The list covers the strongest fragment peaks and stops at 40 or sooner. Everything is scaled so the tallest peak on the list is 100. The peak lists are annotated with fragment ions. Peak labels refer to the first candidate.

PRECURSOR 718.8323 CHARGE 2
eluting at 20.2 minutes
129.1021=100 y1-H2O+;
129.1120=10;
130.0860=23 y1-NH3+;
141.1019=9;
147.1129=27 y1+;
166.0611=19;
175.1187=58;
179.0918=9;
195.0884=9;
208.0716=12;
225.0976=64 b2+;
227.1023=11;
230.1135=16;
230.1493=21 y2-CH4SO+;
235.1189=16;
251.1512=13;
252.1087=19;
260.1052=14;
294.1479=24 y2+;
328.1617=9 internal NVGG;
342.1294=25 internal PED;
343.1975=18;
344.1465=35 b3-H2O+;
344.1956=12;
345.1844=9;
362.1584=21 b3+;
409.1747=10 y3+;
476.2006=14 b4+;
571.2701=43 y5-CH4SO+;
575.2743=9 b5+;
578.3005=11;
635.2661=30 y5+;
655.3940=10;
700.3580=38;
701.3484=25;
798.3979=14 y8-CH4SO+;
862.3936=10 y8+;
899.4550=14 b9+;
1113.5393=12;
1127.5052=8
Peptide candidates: {"SHHNVGGLPEDM(+15.99)K": "99%"}
Modifications: oxidation on M12
Matched intensity: 58%
Bonds covered: 9 of 12
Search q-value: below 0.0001
Protein match: GMP synthase [glutamine-hydrolyzing] (guaA, B4EY59)
Protein positions: 357-369
Organism: Proteus mirabilis
Observed mass: 1435.650 Da

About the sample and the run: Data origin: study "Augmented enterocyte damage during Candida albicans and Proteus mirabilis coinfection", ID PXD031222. The study covers Candida albicans and Proteus mirabilis HI4320. Sample details: strain: HI4320; medium: KBM cell culture medium; treatment: none (unconditioned medium); time: 5 h. Digestion enzyme: trypsin. Run on Q Exactive HF.